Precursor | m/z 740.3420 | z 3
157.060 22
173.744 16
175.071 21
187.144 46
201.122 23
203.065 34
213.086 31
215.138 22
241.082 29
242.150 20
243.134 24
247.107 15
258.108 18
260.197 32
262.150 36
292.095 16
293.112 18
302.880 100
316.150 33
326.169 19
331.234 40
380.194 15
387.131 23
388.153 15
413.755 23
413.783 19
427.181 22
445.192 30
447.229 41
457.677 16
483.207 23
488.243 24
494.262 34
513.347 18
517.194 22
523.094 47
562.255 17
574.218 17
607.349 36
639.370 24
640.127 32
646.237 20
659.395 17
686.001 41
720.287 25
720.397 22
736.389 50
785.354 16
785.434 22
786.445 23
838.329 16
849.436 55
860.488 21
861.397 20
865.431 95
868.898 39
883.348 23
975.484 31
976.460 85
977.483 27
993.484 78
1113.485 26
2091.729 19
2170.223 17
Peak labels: 260.197 is y2 | 331.234 is y3 | 494.262 is y4 | 607.349 is y5 | 736.389 is y6 | 865.431 is y7 | 993.484 is y8 | 203.065 is b2 | 316.150 is b3 | 445.192 is b4 | 720.287 is b6 | 883.348 is b7 | 975.484 is y8-H2O | 976.460 is y8-NH3 | 488.243 is y8-H2O²⁺ | 427.181 is b4-H2O | 574.218 is b5-H2O | 175.071 is a2
What it could be:
- SDLEM[Oxidation]QYETLQEELM[Dioxidation]ALK | very likely
Mods: oxidation on M5 and dioxidation on M15
Elemental formula: C93H151N21O37S2
Theoretical neutral mass: 2218.0021 Da
Mass error: +0.9 ppm
Intensity explained: 37%
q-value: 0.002
Protein's organism: Homo sapiens
Precursor neutral mass: 2218.004 Da
Order not shown by the fragments: S1-D2, M5-Q6, E8-L10, L17-K18

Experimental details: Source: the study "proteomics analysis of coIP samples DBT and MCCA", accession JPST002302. Sample species: Mus musculus. Conditions of this sample: treatment: anti-MCCA antibody pull-down. Digestion enzyme: trypsin. Fragmentation by HCD; spectra measured on Q Exactive.